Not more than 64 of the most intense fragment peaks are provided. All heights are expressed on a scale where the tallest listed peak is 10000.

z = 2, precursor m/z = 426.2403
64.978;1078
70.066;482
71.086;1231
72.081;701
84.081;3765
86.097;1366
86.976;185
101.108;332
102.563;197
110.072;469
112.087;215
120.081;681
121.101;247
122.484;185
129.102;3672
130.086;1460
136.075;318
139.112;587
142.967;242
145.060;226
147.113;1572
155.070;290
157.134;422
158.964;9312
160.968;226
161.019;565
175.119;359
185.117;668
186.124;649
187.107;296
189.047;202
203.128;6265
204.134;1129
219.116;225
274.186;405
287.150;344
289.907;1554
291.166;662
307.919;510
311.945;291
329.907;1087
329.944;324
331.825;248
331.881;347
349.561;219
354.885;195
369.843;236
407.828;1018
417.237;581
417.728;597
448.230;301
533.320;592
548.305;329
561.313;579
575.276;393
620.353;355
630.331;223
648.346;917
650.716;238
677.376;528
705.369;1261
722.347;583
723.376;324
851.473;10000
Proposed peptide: FRGSLSGK
How sure: 99%
Calculated mass: 850.4661 Da
Precursor error: -0.1 ppm
Explained intensity: 50%
Backbone bonds with an ion: 5 of 7
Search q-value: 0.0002
Protein: Multifunctional fusion protein (rpoA, A0A060HJ87)
Residues: 365-372
Taxon: Nitrososphaera viennensis
Neutral mass: 850.466 Da
Residues whose order the peaks leave open: F1-R2, G3-S4
Marked peaks: 84.081 (imm. K-17) | 86.097 (imm. L/I) | 101.108 (imm. K) | 112.087 (imm. R-17) | 120.081 (imm. F) | 129.102 (y1-18) | 130.086 (y1-17) | 147.113 (y1) | 186.124 (y2-18) | 187.107 (y2-17) | 204.134 (y2) | 287.150 (b2-17) | 291.166 (y3) | 417.237 (parent-18^2+) | 417.728 (parent-17^2+) | 448.230 (b4) | 533.320 (a5) | 548.305 (y6) | 561.313 (b5) | 620.353 (a6) | 630.331 (b6-18) | 648.346 (b6) | 677.376 (a7) | 705.369 (b7) | 851.473 (parent)

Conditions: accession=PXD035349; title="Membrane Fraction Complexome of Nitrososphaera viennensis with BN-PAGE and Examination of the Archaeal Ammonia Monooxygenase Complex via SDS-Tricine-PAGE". Sample: Nitrososphaera viennensis EN76. The study characterises the membrane protein complexes of the ammonia-oxidizing archaeon Nitrososphaera viennensis to determine the subunit composition of the ammonia monooxygenase (AMO) complex. Membrane proteins from bioreactor-grown cells were separated by blue native PAGE, and gel bands were analysed by proteomics. The main AMO band was further resolved by SDS-Tricine-PAGE, and an AmoC band was digested with trypsin, chymotrypsin or GluC to distinguish AmoC homologs. Conditions of this sample: strain: EN76; material: membrane fraction; medium: freshwater medium with ammonium chloride and pyruvate; setting: continuous bioreactor culture; extract: n-dodecyl-beta-D-maltoside solubilised membrane proteins, gel bands. The protease used was trypsin. Which instrument? Q Exactive HF. Charge deconvolution was applied to those fragments whose charge was readable.